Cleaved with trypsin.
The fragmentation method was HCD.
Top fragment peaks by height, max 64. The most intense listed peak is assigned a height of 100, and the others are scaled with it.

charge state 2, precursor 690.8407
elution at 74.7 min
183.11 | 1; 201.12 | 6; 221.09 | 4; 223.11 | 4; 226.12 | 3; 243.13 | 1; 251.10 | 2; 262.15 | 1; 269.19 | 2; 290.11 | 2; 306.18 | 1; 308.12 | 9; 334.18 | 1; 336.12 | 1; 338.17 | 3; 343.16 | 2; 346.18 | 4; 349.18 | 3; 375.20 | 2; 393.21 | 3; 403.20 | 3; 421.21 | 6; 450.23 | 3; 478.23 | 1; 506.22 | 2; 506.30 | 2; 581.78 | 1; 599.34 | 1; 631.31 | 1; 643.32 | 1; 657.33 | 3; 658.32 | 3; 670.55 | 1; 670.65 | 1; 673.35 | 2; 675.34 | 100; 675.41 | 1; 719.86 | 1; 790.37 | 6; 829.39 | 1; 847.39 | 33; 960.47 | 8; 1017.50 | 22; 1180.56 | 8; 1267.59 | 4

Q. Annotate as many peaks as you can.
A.
- 183.11: b2-18
- 201.12: b2
- 221.09: YG internal
- 223.11: SY-28 internal
- 226.12: PQ internal
- 251.10: SY internal
- 262.15: y2
- 290.11: SYG-18 internal
- 308.12: SYG internal
- 334.18: YGI internal
- 338.17: y6^2
- 343.16: GIGD internal
- 346.18: b3-18
- 349.18: y3
- 393.21: a4
- 403.20: b4-18
- 421.21: b4
- 450.23: y4
- 581.78: y11-18^2
- 657.33: y6-18
- 658.32: y6-17
- 675.34: y6
- 790.37: y7
- 829.39: y8-18
- 847.39: y8
- 960.47: y9
- 1017.50: y10
- 1180.56: y11
- 1267.59: y12

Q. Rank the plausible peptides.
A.
#1 LSYGIGDPQTSSR, 0.99